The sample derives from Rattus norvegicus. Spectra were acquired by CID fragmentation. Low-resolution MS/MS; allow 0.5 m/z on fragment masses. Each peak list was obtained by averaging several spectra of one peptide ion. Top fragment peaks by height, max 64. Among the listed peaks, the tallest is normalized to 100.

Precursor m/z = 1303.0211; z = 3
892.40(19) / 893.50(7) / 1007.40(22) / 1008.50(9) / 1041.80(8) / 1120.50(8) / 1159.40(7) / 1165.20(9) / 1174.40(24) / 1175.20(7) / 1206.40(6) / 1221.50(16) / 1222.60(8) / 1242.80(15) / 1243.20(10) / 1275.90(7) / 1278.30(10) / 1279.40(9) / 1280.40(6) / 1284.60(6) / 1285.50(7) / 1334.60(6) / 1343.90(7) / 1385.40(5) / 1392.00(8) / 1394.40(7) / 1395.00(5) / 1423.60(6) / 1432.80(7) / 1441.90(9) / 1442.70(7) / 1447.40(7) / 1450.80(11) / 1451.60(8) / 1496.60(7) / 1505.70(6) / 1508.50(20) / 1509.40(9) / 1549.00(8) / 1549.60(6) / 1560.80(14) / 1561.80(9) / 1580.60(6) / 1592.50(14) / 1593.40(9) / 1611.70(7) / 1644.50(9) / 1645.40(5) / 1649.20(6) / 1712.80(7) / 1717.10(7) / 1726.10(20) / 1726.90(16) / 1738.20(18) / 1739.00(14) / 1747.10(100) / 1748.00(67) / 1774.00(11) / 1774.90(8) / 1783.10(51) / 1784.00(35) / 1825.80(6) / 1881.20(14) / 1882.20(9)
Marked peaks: 892.40 = y_8+; 1007.40 = y_9+ +D; 1120.50 = y_10+ +L; 1221.50 = y_11+ +T; 1496.60 = y_13+ +FQ; 1611.70 = y_14+ +D; 1712.80 = y_15+ +T; 1825.80 = y_16+ +L; 1174.40 = y_21++; 1242.80 = y_22++ +H; 1278.30 = y_23++ +A; 1392.00 = y_25++ +NL; 1549.00 = y_28++ +SVQ; 1592.50 = y_29++ +S; 1747.10 = y_32++ +PVL; 1423.60 = b_14+; 1560.80 = b_15+ +H; 1041.80 = b_20++; 1206.40 = b_23++ +LTD; 1343.90 = b_25++ +FQ; 1394.40 = b_26++ +T; 1450.80 = b_27++ +L; 1508.50 = b_28++ +D; 1580.60 = b_30++ +GS; 1644.50 = b_31++ +Q; 1726.10 = b_32++ +Y; 1783.10 = b_33++ +N; 1881.20 = b_35++ +PV; 1441.90 = b_27-H2O++; 1774.00 = b_33-H2O++; 1165.20 = y_32+++ or y_21-H2O++; 893.50 = y_8+ iso1; 1008.50 = y_9+ iso1; 1561.80 = b_15+ iso1
Best candidate: STLIPVLSSVQNLAHPPEVVLTDFQTLDGSQYNPVK (99%)
Mods: none | Calculated mass: 3906.0415 Da | Explained intensity: 61% | Backbone bonds with an ion: 20 of 35